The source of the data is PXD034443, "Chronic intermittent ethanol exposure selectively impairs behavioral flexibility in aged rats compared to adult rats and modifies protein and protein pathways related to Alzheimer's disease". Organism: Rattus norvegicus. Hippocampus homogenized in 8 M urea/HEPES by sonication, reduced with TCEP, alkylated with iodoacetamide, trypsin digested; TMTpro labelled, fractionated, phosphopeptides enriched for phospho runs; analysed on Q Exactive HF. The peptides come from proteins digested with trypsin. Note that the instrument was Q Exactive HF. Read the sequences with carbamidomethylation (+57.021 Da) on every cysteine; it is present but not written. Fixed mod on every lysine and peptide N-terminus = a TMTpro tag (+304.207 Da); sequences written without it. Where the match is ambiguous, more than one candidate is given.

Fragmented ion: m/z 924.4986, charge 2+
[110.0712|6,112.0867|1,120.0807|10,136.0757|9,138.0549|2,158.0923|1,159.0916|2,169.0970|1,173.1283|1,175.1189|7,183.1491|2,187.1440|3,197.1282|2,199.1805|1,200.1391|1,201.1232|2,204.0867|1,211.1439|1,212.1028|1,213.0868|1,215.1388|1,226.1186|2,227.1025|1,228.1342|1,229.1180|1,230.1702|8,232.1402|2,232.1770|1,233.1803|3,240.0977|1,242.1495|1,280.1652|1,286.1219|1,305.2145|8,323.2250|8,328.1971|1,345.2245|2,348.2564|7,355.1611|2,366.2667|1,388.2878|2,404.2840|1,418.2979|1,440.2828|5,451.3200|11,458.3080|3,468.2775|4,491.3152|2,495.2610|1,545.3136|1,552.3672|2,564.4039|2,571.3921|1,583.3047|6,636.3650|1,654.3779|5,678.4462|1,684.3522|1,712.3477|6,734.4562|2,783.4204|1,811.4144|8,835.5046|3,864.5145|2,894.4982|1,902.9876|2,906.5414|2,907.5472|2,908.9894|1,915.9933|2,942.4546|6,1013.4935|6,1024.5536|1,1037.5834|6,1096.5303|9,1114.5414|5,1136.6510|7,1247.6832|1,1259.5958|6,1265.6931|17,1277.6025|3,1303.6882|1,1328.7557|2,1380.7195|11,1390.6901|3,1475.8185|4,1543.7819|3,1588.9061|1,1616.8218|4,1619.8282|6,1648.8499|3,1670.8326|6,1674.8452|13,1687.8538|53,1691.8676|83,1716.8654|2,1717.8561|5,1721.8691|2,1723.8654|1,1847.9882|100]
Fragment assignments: 175.1189 [y1], 232.1402 [y2], 345.2245 [y3], 458.3080 [y4], 571.3921 [y5], 734.4562 [y6], 835.5046 [y7], 906.5414 [y8], 1037.5834 [y9], 1136.6510 [y10], 1265.6931 [y11], 1380.7195 [y12], 468.2775 [b1], 583.3047 [b2], 712.3477 [b3], 811.4144 [b4], 942.4546 [b5], 1013.4935 [b6], 1114.5414 [b7], 1277.6025 [b8], 1390.6901 [b9], 158.0923 [y1-NH3], 328.1971 [y3-NH3], 1247.6832 [y11-H2O], 1096.5303 [b7-H2O], 1259.5958 [b8-H2O], 440.2828 [a1], 684.3522 [a3], 783.4204 [a4], 915.9933 [precursor-NH3 2+], 1847.9882 [precursor], 112.0867 [Imm-R-NH3], 136.0757 [Imm-Y], 305.2145 [cleaved tag], 907.5472 [y8 13C]
Proposed sequence: YDEVMATYILLGR (0.99)
Elemental formula: C78[13C]7H135N17[15N]2O24S
Calculated monoisotopic mass: 1846.9824 Da
Error: +0.2 ppm
Share of listed intensity explained: 46%
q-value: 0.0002
Species: Rattus norvegicus
Neutral mass: 1846.983 Da